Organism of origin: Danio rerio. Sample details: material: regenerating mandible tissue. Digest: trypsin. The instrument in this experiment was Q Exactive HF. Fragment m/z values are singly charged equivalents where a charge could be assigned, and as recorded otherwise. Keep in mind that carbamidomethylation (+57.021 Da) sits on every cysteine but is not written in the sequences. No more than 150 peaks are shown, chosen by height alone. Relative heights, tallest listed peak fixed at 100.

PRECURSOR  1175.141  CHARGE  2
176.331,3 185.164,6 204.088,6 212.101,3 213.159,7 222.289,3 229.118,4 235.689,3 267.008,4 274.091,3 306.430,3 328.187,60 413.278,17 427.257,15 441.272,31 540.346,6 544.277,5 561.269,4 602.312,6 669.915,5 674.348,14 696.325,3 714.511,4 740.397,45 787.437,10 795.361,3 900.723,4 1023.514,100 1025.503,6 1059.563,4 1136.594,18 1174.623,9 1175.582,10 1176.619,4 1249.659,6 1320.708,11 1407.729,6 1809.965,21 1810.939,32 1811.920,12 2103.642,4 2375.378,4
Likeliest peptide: IVDIVPASFSALIPADPVSFYK
Confidence: 99%
Theoretical neutral mass: 2348.2668 Da
Intensity explained: 69%
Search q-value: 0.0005
From protein: Nuclear cap-binding protein subunit 1 isoform X1 (ncbp1, A0AC58H8Y9)
Taxon: Danio rerio
Observed mass: 2348.267 Da
Order not fixed by the main ion series: I1-V2, P6-F9, P14-D16, P17-V18, S19-K22
Ions assigned: y4 at 544.277, y6 at 740.397, y9 at 1023.514, y10 at 1136.594, y11 at 1249.659, y12 at 1320.708, y13 at 1407.729, y17 at 1809.965, b2 at 213.159, b3 at 328.187, b4 at 441.272, b5 at 540.346, a2 at 185.164, a4 at 413.278, DI internal at 229.118, VDIV internal at 427.257, PASFSA internal at 561.269